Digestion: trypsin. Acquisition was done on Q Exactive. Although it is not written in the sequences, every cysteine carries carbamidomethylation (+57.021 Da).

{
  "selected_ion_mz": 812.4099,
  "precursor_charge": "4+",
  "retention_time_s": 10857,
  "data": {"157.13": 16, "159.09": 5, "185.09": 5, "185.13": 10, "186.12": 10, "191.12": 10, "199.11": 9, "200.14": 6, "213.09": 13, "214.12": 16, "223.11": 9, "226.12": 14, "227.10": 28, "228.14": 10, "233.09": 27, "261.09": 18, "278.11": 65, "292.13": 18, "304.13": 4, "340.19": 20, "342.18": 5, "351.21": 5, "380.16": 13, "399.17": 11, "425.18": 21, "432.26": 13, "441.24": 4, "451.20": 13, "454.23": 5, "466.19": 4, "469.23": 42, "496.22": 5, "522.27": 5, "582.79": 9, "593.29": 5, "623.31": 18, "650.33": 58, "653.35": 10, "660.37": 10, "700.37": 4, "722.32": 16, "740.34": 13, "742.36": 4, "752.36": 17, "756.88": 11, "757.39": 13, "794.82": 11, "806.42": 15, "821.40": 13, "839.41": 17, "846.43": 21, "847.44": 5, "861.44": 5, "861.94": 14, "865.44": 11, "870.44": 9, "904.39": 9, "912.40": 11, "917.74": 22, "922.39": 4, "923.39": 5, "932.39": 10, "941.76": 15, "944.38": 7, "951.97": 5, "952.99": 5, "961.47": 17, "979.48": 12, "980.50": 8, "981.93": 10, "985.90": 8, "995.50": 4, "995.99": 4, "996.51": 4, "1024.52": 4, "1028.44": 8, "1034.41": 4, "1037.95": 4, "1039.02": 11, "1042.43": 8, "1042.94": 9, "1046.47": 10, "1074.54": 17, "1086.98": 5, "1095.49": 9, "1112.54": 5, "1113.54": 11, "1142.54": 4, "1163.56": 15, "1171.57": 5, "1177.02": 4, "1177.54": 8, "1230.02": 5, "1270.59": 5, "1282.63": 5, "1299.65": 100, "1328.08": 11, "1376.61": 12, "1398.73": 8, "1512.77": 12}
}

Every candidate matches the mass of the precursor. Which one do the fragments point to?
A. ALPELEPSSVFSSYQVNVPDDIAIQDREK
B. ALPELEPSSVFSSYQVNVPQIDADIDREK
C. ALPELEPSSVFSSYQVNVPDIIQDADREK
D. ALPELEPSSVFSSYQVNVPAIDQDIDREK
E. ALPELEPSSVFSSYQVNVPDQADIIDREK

Selected: B, ALPELEPSSVFSSYQVNVPQIDADIDREK. Counting the matched b and y ions gives 15 for A, 19 for B, 15 for C, 16 for D and 16 for E.

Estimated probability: 99%
Ion assignments: a2 at 157.13 | b2 at 185.13 | internal LPE at 340.19 | internal QVN at 342.18 | y3 at 432.26 | internal PQID at 454.23 | internal SSYQ at 466.19 | internal PELE at 469.23 | y10-NH3(2+) at 593.29 | y11(2+) at 650.33 | b6 at 653.35 | y5 at 660.37 | y13(2+) at 756.88 | y6-H2O at 757.39 | y14(2+) at 806.42 | y7 at 846.43 | y15-H2O(2+) at 861.44 | y15-NH3(2+) at 861.94 | y23(3+) at 865.44 | y15(2+) at 870.44 | y16(2+) at 951.97 | y8 at 961.47 | y17(2+) at 995.50 | y18(2+) at 1039.02 | y9 at 1074.54 | y19(2+) at 1112.54 | y11-NH3 at 1282.63 | y11 at 1299.65 | y12 at 1398.73 | y13 at 1512.77